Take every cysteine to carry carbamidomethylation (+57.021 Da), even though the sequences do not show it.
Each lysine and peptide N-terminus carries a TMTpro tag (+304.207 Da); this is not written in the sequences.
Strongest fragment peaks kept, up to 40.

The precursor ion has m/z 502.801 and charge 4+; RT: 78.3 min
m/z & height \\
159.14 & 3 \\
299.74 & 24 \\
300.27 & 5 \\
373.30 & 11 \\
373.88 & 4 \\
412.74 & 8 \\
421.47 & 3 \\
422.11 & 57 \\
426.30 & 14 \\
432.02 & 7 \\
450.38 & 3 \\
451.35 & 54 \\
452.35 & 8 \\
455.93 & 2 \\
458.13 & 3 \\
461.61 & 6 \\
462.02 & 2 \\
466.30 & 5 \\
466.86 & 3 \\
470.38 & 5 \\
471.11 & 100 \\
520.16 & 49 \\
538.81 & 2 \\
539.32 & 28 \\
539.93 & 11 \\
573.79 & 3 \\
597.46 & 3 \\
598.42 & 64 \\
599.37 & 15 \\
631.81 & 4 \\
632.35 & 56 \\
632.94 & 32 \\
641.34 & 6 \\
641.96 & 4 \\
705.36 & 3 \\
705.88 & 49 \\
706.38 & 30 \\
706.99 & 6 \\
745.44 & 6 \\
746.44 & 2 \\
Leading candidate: NKPEWFFK, probability 99%
Modified residues: only the fixed ones
Chemical formula: C79[13C]21H149N15[15N]6O21
Calculated monoisotopic mass: 2007.1764 Da
Backbone bonds with an ion: 5 of 7
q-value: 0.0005
Species: Homo sapiens
Residues the ladder does not order: N1-K2, P3-E4
Peak labels: 451.35 [y1], 598.42 [y2], 299.74 [y2²⁺], 745.44 [y3], 373.30 [y3²⁺], 466.30 [y4²⁺], 426.30 [b2²⁺], 539.32 [b4²⁺], 632.35 [b5²⁺], 705.88 [b6²⁺], 159.14 [W immonium], 452.35 [y1 iso1], 599.37 [y2 iso1], 746.44 [y3 iso1]

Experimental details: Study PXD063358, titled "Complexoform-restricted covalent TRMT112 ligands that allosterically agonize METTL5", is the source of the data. The sample was taken from Homo sapiens. The sample: strain: Ramos; material: cells; extract: streptavidin enrichment of probe-labelled proteins (protein-directed ABPP); method: TMT multiplex, MS3, Orbitrap; multiplexed conditions: DMSO or competitors FWG-1A, FWG-1B, FWG-2A, FWG-2B (50 µM, 3 h) followed by alkyne probes FWG-3A, FWG-3B, FWG-4A, FWG-4B (10 µM, 1 h); fraction: 10. The proteins were cleaved with trypsin. These are CID spectra. The fragment scans are low resolution (about ±0.5 m/z).